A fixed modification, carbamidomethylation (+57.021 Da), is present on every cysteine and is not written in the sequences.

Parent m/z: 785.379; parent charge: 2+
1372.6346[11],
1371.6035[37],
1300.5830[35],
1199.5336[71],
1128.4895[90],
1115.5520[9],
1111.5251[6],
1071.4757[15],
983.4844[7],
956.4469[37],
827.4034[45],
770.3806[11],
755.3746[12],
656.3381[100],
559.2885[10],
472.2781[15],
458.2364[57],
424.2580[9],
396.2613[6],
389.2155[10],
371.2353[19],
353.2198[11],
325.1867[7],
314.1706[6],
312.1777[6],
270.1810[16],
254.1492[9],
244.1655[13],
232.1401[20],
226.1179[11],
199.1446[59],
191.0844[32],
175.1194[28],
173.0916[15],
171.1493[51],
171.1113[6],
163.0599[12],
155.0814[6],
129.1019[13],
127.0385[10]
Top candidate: VVATAGDEGNPTPEGR
Confidence in the match: 99%
Modifications: none | Molecular formula: C64H104N20O26 | Calculated monoisotopic mass: 1568.7431 Da | Protein match: 2OG-Fe dioxygenase family protein (SRIMR7_09500, A0ABY3YYJ8)
Assignments: y1 = 175.1194 | y2 = 232.1401 | y4 = 458.2364 | y5 = 559.2885 | y6 = 656.3381 | y7 = 770.3806 | y8 = 827.4034 | y9 = 956.4469 | y10 = 1071.4757 | y11 = 1128.4895 | y12 = 1199.5336 | y13 = 1300.5830 | y14 = 1371.6035 | b2 = 199.1446 | b3 = 270.1810 | b4 = 371.2353 | b4-H2O = 353.2198 | b5-H2O = 424.2580 | a2 = 171.1493 | AT-H2O internal = 155.0814 | VA internal = 171.1113 | AT internal = 173.0916

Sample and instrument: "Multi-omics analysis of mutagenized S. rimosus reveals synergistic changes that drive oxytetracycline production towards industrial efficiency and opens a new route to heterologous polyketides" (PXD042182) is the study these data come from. The sample was taken from Streptomyces rimosus subsp. rimosus. Digested with trypsin. Acquisition instrument: Q Exactive HF. Charge deconvolution was applied to those fragments whose charge was readable.